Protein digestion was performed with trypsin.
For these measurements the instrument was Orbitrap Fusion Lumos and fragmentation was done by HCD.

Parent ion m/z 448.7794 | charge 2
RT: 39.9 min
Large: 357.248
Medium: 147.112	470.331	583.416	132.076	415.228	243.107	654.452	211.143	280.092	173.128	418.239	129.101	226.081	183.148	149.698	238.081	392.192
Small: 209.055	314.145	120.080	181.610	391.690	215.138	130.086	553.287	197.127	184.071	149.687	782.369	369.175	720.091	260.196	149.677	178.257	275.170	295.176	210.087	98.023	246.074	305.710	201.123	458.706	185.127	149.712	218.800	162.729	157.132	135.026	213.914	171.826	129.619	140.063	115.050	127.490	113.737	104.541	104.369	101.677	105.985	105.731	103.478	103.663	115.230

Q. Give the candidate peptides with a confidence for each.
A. NQAILPLK (secure, 99%)

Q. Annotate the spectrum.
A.
mz,ion
129.10,y1-H2O+
130.09,y1-NH3+
147.11,y1+
226.08,b2-NH3+
243.11,b2+
260.20,y2+
314.15,b3+
357.25,y3+
470.33,y4+
583.42,y5+
654.45,y6+

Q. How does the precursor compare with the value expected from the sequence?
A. The calculated value is m/z 448.7818, and the resulting error is -5.4 ppm.

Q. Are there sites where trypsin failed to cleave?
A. None.